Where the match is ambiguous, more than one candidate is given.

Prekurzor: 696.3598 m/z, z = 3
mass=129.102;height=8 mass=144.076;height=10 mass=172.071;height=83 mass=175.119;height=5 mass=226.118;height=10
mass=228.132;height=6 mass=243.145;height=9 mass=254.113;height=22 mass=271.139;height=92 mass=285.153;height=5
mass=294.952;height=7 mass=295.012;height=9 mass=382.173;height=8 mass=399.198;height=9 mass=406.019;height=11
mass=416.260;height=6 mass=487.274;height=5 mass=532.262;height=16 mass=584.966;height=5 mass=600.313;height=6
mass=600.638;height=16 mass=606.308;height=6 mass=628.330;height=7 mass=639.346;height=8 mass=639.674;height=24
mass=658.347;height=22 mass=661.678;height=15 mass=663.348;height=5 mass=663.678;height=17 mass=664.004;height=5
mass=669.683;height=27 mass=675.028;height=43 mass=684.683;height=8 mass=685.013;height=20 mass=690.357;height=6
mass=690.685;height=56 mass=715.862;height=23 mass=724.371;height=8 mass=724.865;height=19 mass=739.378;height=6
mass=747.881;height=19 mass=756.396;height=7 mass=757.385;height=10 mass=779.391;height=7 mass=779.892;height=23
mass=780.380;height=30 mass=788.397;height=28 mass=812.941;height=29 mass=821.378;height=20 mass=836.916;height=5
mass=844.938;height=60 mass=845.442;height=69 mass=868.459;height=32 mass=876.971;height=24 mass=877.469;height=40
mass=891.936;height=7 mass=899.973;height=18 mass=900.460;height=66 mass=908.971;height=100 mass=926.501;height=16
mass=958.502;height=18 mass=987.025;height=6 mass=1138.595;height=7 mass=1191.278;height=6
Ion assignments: 144.076 -> a2 | 172.071 -> b2 | 175.119 -> y1 | 228.132 -> internal VQ | 243.145 -> a3 | 254.113 -> b3-NH3 | 271.139 -> b3 | 285.153 -> internal GVQ | 382.173 -> b4-NH3 | 399.198 -> b4 | 416.260 -> y3 | 532.262 -> y8++ | 658.347 -> y16+++ | 675.028 -> precursor-CH4SO+++ | 690.357 -> precursor-H2O+++ | 690.685 -> precursor-NH3+++ | 724.371 -> y11++ | 756.396 -> y12-CH4SO++ | 757.385 -> y6-CH4SO | 779.391 -> y12-H2O++ | 779.892 -> y12-NH3++ | 788.397 -> y12++ | 812.941 -> y13-CH4SO++ | 821.378 -> y6 | 844.938 -> y13++ | 845.442 -> y13++ 13C | 876.971 -> y14-CH4SO++ | 877.469 -> y14-CH4SO++ 13C | 900.460 -> y14-NH3++ | 908.971 -> y14++ | 926.501 -> y15-CH4SO++ | 958.502 -> y15++ | 1138.595 -> b10
Candidate sequences:
1. NGVQLQQQKNKEM[Oxidation]EQLR: 99%
Calculated monoisotopic mass: 2086.0589 Da
Mass error: -0.7 ppm
Source protein: Syncoilin (SYNC, Q9H7C4)
Position in protein: 426-442
Species: Homo sapiens

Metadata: The sample was prepared from Homo sapiens. Proteolysis: trypsin. Dissociation method: HCD.